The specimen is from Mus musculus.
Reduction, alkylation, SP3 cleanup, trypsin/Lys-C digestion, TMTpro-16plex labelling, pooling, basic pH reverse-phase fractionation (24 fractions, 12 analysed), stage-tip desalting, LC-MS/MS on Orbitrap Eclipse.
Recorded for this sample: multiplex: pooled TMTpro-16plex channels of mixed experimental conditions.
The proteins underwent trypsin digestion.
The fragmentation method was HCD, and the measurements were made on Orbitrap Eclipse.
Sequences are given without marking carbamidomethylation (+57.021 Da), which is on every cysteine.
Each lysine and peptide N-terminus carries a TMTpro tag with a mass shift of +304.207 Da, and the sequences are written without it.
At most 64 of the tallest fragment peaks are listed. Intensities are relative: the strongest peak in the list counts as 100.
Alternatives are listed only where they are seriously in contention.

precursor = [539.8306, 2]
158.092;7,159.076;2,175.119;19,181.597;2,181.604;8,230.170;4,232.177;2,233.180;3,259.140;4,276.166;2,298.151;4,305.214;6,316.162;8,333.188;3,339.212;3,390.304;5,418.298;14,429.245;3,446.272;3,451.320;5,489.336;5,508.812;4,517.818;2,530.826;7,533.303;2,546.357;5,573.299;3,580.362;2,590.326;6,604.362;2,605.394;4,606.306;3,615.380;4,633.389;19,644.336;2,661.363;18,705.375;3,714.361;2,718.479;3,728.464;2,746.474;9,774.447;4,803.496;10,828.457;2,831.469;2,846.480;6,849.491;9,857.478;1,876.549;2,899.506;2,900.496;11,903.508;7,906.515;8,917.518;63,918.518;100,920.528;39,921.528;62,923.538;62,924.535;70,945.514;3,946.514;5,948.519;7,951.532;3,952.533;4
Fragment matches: 158.092 = y1-NH3, 175.119 = y1, 259.140 = y2-NH3, 276.166 = y2, 305.214 = tag ion, 316.162 = y3-NH3, 333.188 = y3, 390.304 = a1, 418.298 = b1, 429.245 = y4-NH3, 446.272 = y4, 489.336 = b2, 530.826 = p-H2O^2+, 533.303 = y5, 546.357 = b3, 573.299 = y6-NH3, 590.326 = y6, 605.394 = a4, 615.380 = b4-H2O, 633.389 = b4, 644.336 = y7-NH3, 661.363 = y7, 718.479 = a5, 728.464 = b5-H2O, 746.474 = b5, 803.496 = b6
Best match: LAGSLGTR (99%)
PTMs: only the fixed ones; Molecular formula: C40[13C]7H84N12[15N]2O14; Monoisotopic mass: 1077.6467 Da; Backbone bonds with an ion: 7 of 7; Protein's organism: Mus musculus; Peptide ends: one end was not made by the enzyme; Order taken from the database: none